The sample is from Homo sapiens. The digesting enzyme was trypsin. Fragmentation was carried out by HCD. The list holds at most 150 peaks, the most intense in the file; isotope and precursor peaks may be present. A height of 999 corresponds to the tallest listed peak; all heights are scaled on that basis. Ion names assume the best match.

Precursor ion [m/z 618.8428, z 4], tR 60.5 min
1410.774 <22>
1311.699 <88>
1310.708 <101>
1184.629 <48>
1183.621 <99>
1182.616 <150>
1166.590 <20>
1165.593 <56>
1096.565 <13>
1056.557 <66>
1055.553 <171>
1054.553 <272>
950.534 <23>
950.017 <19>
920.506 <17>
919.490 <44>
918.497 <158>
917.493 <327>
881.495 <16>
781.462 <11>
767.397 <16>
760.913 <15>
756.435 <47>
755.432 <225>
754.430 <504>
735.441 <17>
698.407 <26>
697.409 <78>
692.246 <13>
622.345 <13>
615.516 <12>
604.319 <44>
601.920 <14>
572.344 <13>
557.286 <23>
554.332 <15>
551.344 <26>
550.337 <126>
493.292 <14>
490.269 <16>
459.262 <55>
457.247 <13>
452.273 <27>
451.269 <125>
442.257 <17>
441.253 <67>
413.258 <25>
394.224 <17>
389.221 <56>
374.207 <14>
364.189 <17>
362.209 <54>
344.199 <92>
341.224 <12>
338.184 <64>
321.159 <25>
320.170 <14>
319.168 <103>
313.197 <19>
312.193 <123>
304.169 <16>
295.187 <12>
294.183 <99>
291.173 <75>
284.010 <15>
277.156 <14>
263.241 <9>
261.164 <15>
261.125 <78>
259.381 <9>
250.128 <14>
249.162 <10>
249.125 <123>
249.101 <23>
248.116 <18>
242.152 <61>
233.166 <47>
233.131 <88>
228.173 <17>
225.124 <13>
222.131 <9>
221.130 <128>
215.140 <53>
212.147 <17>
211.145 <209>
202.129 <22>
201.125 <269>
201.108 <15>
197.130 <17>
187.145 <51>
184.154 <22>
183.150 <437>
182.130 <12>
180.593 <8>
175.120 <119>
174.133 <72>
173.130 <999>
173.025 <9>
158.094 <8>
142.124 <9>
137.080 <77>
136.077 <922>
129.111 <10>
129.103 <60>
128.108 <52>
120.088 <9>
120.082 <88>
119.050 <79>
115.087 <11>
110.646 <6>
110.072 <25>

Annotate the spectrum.
immonium H = 110.072; immonium F = 120.082; immonium Y = 136.077; immonium Y isotope = 137.080; y1-NH3 = 158.094; a2 = 173.130; a2 isotope = 174.133; y1 = 175.120; internal-PL-CO = 183.150; internal-PL-CO isotope = 184.154; internal-LT-CO = 187.145; internal-LT-H2O = 197.130; b2 = 201.125; b2 isotope = 202.129; internal-PL = 211.145; internal-PL isotope = 212.147; internal-LT = 215.140; internal-TF-CO = 221.130; internal-TF-CO isotope = 222.131; internal-VK = 228.173; internal-YP-CO = 233.131; internal-FI-CO = 233.166; internal-IQ = 242.152; internal-TF = 249.125; internal-LY-CO = 249.162; internal-TF isotope = 250.128; internal-YP = 261.125; internal-FI = 261.164; internal-LY = 277.156; internal-PLT-H2O = 294.183; internal-PLT-H2O isotope = 295.187; internal-GFV = 304.169; internal-PLT = 312.193; internal-PLT isotope = 313.197; y2-NH3 = 321.159; y2 = 338.184; internal-LTF-H2O = 344.199; internal-LTF = 362.209; b3 = 364.189; internal-LYP = 374.207; internal-FIQ = 389.221; internal-KQH = 394.224; y3 = 451.269; y3 isotope = 452.273; internal-PLTF = 459.262; internal-TFIQ = 490.269; internal-VKQH = 493.292; y4 = 550.337; y4 isotope = 551.344; internal-KQHY = 557.286; internal-PLTFI = 572.344; y5 = 697.409; y5 isotope = 698.407; y6 = 754.430; y6 isotope = 755.432; y6 2nd isotope = 756.435; y12-NH3 2+ = 760.913; y7 = 917.493; y7 isotope = 918.497; y15 2+ = 950.017; y8 = 1054.553; y8 isotope = 1055.553; y8 2nd isotope = 1056.557; y9-NH3 = 1165.593; y9-NH3 isotope = 1166.590; y9 = 1182.616; y9 isotope = 1183.621; y9 2nd isotope = 1184.629; y10 = 1310.708; y10 isotope = 1311.699

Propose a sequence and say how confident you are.
SLYPLTFIQVKQHYGFVLYR (very strong, 99%)

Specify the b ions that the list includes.
b2 and b3.